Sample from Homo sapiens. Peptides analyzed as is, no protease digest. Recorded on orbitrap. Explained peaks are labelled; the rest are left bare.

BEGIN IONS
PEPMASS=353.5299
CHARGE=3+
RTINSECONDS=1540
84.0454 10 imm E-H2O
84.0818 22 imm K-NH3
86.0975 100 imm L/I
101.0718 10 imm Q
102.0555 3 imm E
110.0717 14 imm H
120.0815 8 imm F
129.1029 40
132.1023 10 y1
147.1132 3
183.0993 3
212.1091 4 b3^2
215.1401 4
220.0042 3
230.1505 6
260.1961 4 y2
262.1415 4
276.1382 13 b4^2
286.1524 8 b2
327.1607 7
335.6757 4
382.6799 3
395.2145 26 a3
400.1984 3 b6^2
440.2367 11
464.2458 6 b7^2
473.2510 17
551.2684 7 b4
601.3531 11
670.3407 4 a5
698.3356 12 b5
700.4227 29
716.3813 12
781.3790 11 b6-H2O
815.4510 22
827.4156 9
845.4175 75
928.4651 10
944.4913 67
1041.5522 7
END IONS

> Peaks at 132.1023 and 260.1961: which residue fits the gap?
The match is lysine (K): gap 128.0938, residue mass 128.0950.

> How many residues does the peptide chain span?
8 residues.

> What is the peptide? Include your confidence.
REHQFTKI - 0.99

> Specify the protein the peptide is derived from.
Ephrin type-A receptor 3 (EPHA3, P29320), residues 136 to 143.

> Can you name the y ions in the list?
y1 and y2.

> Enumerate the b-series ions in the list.
b2, b3, b4, b5, b6 and b7.

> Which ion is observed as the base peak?
m/z 86.0975 is identified as imm L/I, representing the immonium ion of leucine or isoleucine.